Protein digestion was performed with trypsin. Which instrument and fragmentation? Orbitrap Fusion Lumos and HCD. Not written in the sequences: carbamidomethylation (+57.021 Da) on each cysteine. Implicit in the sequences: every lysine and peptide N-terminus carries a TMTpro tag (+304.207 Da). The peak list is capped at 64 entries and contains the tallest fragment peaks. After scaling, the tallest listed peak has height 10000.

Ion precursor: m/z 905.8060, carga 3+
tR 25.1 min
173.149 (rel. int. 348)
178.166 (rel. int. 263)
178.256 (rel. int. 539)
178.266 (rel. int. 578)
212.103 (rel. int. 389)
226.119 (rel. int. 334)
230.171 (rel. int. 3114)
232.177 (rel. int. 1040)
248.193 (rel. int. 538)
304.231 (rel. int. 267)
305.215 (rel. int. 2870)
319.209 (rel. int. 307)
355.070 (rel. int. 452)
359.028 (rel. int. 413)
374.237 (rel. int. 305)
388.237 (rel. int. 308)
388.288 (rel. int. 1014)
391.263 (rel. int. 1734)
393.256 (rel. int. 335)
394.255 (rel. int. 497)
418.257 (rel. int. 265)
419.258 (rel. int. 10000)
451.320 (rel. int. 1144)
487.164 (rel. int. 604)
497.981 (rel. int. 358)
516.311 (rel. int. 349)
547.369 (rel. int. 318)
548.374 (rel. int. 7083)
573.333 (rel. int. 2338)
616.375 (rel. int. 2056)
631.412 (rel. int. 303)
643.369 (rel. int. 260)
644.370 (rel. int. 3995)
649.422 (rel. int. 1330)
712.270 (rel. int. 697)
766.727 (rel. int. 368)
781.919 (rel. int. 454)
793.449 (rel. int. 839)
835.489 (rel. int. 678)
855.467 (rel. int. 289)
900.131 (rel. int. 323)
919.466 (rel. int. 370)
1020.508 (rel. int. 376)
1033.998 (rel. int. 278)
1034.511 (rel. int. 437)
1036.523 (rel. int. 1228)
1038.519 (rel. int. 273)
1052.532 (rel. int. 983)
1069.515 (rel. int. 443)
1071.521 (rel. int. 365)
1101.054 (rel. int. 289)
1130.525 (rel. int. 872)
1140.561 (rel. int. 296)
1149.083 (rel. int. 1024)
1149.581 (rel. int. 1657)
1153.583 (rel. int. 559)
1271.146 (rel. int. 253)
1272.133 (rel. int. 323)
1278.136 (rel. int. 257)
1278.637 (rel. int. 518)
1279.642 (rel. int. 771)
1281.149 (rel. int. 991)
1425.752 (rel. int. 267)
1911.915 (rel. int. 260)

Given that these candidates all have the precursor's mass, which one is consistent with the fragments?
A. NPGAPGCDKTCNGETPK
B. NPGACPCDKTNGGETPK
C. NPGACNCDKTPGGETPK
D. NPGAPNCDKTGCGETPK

D = NPGAPNCDKTGCGETPK. Series b and y, matched ions: 11 for A, 11 for B, 11 for C and 17 for D.

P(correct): 99%
Fragment matches:
m/z 451.320: y1
m/z 548.374: y2
m/z 649.422: y3
m/z 835.489: y5
m/z 1052.532: y7
m/z 1153.583: y8
m/z 793.449: y9++
m/z 1036.523: y13++
m/z 1149.083: y16++
m/z 419.258: b1
m/z 516.311: b2
m/z 573.333: b3
m/z 644.370: b4
m/z 855.467: b6
m/z 1130.525: b8
m/z 781.919: b9++
m/z 1033.998: b14++
m/z 631.412: y3-H2O
m/z 1140.561: y16-NH3++
m/z 391.263: a1
m/z 616.375: a4
m/z 900.131: precursor-NH3+++
m/z 212.103: int PN
m/z 226.119: int PGA
m/z 487.164: int PNCD
m/z 919.466: int PNCDK
m/z 1020.508: int PNCDKT
m/z 305.215: whole tag
m/z 1149.581: y16++ isotope